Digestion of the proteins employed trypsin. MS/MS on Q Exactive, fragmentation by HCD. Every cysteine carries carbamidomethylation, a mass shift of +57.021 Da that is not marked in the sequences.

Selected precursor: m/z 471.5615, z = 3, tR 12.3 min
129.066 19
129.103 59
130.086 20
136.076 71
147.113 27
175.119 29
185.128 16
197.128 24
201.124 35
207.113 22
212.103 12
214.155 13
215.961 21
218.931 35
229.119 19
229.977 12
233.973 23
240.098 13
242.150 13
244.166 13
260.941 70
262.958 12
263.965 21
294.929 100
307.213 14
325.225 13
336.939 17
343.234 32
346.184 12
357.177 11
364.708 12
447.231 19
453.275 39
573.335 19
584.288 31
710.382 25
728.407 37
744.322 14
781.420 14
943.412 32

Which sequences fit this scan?
VEQIGAACHTGNR (prob. 0.99)

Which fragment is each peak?
y1 = 175.12, a2 = 201.12, b2 = 229.12, y3 = 346.18, b3 = 357.18, y4 = 447.23, y5 = 584.29, y6 = 744.32, y9 = 943.41

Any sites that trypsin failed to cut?
Count: 0.

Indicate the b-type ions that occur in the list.
b2 and b3.

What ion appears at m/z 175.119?
m/z 175.119 corresponds to y1, i.e. the last residue (R), charge 1+.